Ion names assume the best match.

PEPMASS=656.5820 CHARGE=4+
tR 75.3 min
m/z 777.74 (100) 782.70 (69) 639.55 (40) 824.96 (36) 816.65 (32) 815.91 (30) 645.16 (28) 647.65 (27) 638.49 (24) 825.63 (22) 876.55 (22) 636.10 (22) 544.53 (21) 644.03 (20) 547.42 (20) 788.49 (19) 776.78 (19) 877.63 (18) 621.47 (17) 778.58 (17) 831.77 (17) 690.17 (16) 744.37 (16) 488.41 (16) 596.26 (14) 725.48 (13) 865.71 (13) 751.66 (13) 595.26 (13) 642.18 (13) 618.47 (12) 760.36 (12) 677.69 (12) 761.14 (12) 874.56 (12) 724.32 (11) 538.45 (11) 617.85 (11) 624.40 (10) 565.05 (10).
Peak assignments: 547.42 -> y5, 618.47 -> y6, 824.96 -> y15++, 874.56 -> y16++, 876.55 -> b7
Hits:
#1 IFDSLNWVENM[Oxidation]KPSINTALETGK	probable
Modifications: oxidation on M11
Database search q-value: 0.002
Protein: Pyruvate carboxylase (pycA, A0AAX3H520)
Residues: 644-666
Organism: Clostridioides difficile
Measured neutral mass: 2622.299 Da
Stretches of unproven order: I1-W7, E9-T17, L19-K23

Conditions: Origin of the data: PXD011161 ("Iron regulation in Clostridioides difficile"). Organism of origin: Clostridioides difficile 050-P50-2011. Experimental condition: material: cells (cytoplasmic proteome); genotype: wild type; treatment: high iron; dose: 15 µM iron; time: exponential growth phase; medium: Clostridium difficile minimal medium (CDMM). The proteins underwent trypsin digestion. Instrument: LTQ Orbitrap Elite; fragmentation: CID. Expect fragment mass errors of up to 0.5 m/z.